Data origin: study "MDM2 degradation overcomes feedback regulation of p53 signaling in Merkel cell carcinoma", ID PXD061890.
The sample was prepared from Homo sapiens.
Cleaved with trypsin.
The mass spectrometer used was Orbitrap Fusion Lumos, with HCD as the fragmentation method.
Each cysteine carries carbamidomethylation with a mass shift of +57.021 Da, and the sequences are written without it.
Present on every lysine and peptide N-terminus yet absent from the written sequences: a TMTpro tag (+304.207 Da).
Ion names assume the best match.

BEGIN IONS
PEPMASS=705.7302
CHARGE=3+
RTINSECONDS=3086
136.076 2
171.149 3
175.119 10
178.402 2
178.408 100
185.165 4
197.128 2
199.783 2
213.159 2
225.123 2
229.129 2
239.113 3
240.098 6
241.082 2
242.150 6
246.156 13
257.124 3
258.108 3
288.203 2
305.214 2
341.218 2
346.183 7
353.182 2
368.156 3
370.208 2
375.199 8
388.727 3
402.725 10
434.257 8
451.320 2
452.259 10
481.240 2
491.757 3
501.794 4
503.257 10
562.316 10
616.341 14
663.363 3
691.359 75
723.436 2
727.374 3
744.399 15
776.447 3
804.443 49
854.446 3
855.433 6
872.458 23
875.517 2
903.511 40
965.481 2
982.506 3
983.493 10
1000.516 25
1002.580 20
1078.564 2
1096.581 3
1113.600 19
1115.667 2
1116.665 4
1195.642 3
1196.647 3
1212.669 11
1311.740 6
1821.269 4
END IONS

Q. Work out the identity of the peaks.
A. {"175.119": "y1 +R", "246.156": "y2 +A", "375.199": "y3 +E", "503.257": "y4 +Q", "616.341": "y5 +L", "744.399": "y6 +Q", "872.458": "y7 +Q", "1000.516": "y8 +Q", "1113.600": "y9 +L", "1212.669": "y10 +V", "1311.740": "y11 +V", "434.257": "b1 +E", "562.316": "b2 +Q", "691.359": "b3 +E", "804.443": "b4 +I", "903.511": "b5 +V", "1002.580": "b6 +V", "1115.667": "b7 +L", "229.129": "y2-NH3", "727.374": "y6-NH3", "854.446": "y7-H2O", "855.433": "y7-NH3", "982.506": "y8-H2O", "983.493": "y8-NH3", "491.757": "y8-H2O^2", "1096.581": "y9-NH3", "1195.642": "y10-NH3", "663.363": "a3", "776.447": "a4", "875.517": "a5", "185.165": "internal IV-CO", "213.159": "internal IV", "240.098": "internal QE-H2O", "242.150": "internal LQ", "257.124": "internal QQ", "258.108": "internal QE", "341.218": "internal VLQ", "370.208": "internal LQQ", "305.214": "whole tag", "1196.647": "y10-NH3 M+1"}

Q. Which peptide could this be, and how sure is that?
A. EQEIVVLQQQLQEAR (confidence 99%)

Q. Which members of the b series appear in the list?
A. b1, b2, b3, b4, b5, b6 and b7.

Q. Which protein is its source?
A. Centrosome-associated protein CEP250 (CEP250, Q9BV73), residues 1777 to 1791.

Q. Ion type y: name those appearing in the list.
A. y1, y2, y3, y4, y5, y6, y7, y8, y9, y10 and y11.